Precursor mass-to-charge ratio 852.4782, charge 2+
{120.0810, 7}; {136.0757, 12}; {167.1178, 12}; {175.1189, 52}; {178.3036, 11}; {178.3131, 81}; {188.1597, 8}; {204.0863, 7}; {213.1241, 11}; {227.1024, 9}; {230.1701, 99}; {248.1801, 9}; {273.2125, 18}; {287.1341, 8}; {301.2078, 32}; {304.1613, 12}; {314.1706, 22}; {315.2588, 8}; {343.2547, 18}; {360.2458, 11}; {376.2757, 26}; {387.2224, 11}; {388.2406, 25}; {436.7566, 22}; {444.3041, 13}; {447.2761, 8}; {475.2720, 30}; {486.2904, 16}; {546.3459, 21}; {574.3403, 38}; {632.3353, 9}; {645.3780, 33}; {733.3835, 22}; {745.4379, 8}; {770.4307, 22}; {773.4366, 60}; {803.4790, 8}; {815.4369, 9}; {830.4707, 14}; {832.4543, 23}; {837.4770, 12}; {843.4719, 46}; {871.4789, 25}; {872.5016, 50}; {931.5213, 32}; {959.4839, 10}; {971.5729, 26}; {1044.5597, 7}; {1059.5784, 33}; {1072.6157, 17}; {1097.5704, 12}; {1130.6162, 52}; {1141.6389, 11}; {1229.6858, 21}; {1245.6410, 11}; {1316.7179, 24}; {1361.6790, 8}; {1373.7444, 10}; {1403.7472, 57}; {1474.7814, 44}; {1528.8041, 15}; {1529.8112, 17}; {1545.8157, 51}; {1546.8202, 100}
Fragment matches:
y1	175.1189
intact tag	230.1701
a1	273.2125
y2-NH3	287.1341
b1	301.2078
y2	304.1613
a2	360.2458
internal VVTS	387.2224
b2	388.2406
a3	447.2761
b3	475.2720
a4	546.3459
b4	574.3403
y5	632.3353
b5	645.3780
y6	733.3835
a6	745.4379
b6	773.4366
y7	832.4543
p-H2O++	843.4719
b7	872.5016
y8	931.5213
b8	971.5729
y9	1059.5784
b9	1072.6157
y10	1130.6162
b10-H2O	1141.6389
y11	1229.6858
y12	1316.7179
y13	1403.7472
Sequence: [+229.1629]-ASSVAQVVTSLQER
Estimated confidence: 0.99
Lower-ranked matches: n/a
PTMs: a TMT 6/10/11-plex tag on the N-terminus | Elemental formula: C69[13C]4H127N20[15N]O25 | Precursor error: +0.1 ppm | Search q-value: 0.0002 | Protein: ATP synthase subunit alpha, chloroplastic (atpA, P56757) | Neutral mass: 1702.942 Da | Stretches of unproven order: S10-Q12

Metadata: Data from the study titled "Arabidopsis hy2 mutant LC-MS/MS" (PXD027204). The sample material stems from Arabidopsis thaliana. Proteolysis: trypsin. The instrument in this experiment was Orbitrap Fusion Lumos; ions were fragmented by HCD.